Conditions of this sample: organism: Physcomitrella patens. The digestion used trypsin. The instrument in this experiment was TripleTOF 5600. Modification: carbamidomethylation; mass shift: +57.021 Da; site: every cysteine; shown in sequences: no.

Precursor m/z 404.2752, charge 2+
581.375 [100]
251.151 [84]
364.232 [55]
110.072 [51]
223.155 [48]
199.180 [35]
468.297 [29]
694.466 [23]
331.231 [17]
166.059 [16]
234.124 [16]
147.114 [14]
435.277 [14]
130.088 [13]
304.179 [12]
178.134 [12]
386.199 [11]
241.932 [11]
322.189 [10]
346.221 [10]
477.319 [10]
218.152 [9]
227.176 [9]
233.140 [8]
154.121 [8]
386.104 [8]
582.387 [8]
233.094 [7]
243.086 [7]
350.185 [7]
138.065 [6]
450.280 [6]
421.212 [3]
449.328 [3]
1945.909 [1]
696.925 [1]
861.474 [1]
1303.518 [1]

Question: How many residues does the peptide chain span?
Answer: Its length is 7 residues.

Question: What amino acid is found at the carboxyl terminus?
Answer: K, that is, lysine.

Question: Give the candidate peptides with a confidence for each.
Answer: LIIHIAK (prob. 99%)

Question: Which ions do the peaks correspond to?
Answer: 581.375 y5; 251.151 int IH; 110.072 immonium H; 223.155 int IH-CO; 199.180 a2; 468.297 y4; 694.466 y6; 331.231 y3; 147.114 y1; 130.088 y1-NH3; 322.189 int HIA; 477.319 b4; 218.152 y2; 227.176 b2; 449.328 a4

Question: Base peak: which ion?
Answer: For m/z 581.375, the assignment is y5: the last 5 residues (IHIAK), charge 1+.

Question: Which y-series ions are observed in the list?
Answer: y1, y2, y3, y4, y5 and y6.

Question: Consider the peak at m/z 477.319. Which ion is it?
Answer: Assignment for m/z 477.319: b4, i.e. the first 4 residues (LIIH), charge 1+.

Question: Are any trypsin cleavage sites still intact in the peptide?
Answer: It has none.